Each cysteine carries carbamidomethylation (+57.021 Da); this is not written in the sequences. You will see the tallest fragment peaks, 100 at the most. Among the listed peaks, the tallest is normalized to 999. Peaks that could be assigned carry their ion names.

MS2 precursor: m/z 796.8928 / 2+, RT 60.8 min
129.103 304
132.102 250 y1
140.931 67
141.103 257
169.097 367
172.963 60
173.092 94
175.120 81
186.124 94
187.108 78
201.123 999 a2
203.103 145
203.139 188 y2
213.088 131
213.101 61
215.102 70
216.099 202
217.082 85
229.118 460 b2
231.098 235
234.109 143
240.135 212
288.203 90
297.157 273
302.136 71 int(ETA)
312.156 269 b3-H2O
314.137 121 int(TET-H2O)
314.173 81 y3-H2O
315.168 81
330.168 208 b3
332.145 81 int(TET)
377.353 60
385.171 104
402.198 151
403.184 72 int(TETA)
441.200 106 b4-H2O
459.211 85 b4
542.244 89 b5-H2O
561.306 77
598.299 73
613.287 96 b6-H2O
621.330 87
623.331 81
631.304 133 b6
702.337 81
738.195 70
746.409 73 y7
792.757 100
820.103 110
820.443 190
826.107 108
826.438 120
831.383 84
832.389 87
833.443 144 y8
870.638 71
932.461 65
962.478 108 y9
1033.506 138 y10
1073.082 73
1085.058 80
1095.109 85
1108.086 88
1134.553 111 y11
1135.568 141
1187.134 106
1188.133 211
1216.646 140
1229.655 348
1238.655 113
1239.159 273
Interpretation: DITETAESKASQEAL (confidence 90%)
Matched intensity: 37%
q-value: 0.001
Protein: Stress response protein nst1-like (LOC113499327, A0A7E5W5R3)
Protein positions: 7-21
Species: Trichoplusia ni

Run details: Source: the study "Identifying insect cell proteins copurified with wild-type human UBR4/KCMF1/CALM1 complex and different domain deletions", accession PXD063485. The sample material stems from Trichoplusia ni. Recorded for this sample: strain: High Five cells; material: purified recombinant human UBR4/KCMF1/CALM1 complex with copurified insect proteins; extract: HisTrap affinity and size-exclusion purification. The sample was digested using Asp-N. The fragmentation method was HCD, and the measurements were made on Orbitrap Exploris 480.